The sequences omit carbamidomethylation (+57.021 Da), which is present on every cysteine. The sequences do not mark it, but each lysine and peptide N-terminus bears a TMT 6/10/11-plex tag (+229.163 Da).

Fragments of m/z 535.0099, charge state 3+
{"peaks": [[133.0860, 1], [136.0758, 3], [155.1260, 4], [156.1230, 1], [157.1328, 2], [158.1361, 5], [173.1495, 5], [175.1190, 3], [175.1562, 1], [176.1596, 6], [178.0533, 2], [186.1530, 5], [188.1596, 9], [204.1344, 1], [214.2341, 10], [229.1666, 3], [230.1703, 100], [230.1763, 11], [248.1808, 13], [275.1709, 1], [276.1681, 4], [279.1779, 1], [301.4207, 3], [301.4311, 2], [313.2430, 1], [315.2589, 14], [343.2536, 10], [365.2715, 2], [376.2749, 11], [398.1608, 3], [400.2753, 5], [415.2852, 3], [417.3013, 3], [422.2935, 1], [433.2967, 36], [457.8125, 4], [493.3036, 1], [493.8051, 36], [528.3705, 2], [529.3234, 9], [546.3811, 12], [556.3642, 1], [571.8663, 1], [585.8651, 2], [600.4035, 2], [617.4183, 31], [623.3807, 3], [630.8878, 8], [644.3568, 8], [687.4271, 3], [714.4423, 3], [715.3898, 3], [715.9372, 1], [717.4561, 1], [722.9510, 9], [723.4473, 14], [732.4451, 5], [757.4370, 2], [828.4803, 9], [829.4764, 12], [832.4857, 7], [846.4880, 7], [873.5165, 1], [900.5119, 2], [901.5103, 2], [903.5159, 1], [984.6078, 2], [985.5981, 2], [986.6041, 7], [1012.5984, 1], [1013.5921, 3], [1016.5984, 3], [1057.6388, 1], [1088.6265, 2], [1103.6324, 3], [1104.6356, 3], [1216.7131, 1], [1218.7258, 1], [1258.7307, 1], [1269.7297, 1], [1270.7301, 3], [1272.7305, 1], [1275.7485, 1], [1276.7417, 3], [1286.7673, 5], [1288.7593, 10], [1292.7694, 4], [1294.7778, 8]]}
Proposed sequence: IGKNDAIGK
Probability correct: 99%
Mods: only the fixed ones
Formula: C63[13C]12H130N15[15N]3O19
Monoisotopic mass: 1602.0073 Da
Precursor error: +0.3 ppm
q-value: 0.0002
Source protein: Synaptotagmin-1 (Syt1, P46096)
Protein positions: 367-375
Neutral mass: 1602.008 Da
Peak annotations: cleaved tag at 230.1703, a1 at 315.2589, b1 at 343.2536, y1 at 376.2749, b2 at 400.2753, y2-H2O at 415.2852, y2 at 433.2967, b5++ at 493.8051, y3-H2O at 528.3705, b6++ at 529.3234, y3 at 546.3811, b7++ at 585.8651, y4 at 617.4183, y8++ at 630.8878, internal GKND at 644.3568, y5 at 732.4451, y6-H2O at 828.4803, y6 at 846.4880, b5 at 986.6041, b6 at 1057.6388

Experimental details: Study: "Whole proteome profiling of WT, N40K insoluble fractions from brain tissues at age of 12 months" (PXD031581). The sample derives from Mus musculus. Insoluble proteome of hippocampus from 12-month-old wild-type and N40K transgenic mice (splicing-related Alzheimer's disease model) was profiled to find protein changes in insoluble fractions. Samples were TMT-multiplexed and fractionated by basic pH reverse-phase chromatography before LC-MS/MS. Digest: trypsin. The measurements used Q Exactive HF as the mass spectrometer and HCD for fragmentation.